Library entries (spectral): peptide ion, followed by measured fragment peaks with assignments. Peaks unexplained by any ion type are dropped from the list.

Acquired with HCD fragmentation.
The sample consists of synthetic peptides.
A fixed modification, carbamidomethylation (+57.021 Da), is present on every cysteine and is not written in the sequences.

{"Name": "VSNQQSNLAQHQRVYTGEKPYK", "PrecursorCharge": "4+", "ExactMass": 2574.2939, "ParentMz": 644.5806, "data": [[101.071, 20, "imm(Q)"], [110.071, 30, "imm(H)"], [129.102, 67, "y1-H2O"], [130.086, 20, "y1-NH3"], [136.076, 16, "imm(Y)"], [147.112, 26, "y1"], [159.112, 27, "a2"], [184.072, 14, "int(SN-H2O)"], [187.108, 21, "b2"], [200.101, 11, "int(AQ)"], [202.082, 33, "int(SN)"], [233.129, 23, "int(PY-CO)"], [243.109, 16, "int(NQ)"], [261.123, 20, "int(PY)"], [310.175, 21, "y2"], [312.132, 11, "int(SNQ-H2O)"], [330.140, 12, "int(SNQ)"], [389.217, 16, "y3-H2O"], [407.228, 100, "y3"], [535.324, 19, "y4"], [620.832, 15, "y10²⁺"], [673.676, 12, "y17³⁺"], [684.870, 15, "y11²⁺"], [721.382, 13, "y6"], [744.399, 12, "y12-H2O²⁺"], [753.392, 34, "y12²⁺"], [810.415, 32, "b21³⁺"], [817.429, 20, "y13²⁺"], [817.924, 23, "y13²⁺ 13C"], [822.424, 14, "y7"], [852.939, 26, "y14²⁺"], [966.507, 25, "y16²⁺"], [985.488, 12, "y8"], [1001.506, 10, "y17-NH3²⁺"], [1010.021, 22, "y17²⁺"], [1065.540, 16, "y18-NH3²⁺"]]}
How sure: 0.99

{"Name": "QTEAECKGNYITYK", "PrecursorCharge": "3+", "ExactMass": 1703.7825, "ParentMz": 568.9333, "data": [[129.102, 1, "y1-H2O"], [136.076, 1, "imm(Y)"], [201.087, 1, "int(EA)"], [213.087, 2, "b2-NH3"], [230.114, 1, "b2"], [342.130, 4, "b3-NH3"], [411.224, 3, "y3"], [413.166, 3, "b4-NH3"], [493.769, 2, "y8²⁺"], [524.308, 2, "y4"], [542.210, 1, "b5-NH3"], [562.932, 100, "p-H2O³⁺"], [565.272, 2, "y9-NH3²⁺"], [573.785, 13, "y9²⁺"], [582.736, 1, "b10-NH3²⁺"], [629.300, 3, "y10-H2O²⁺"], [638.306, 9, "y10²⁺"], [665.313, 1, "y11-NH3²⁺"], [673.824, 10, "y11²⁺"], [687.372, 1, "y5"], [729.339, 2, "y12-H2O²⁺"], [738.346, 7, "y12²⁺"], [788.870, 2, "y13²⁺"], [858.434, 1, "y7"]]}
How sure: 0.99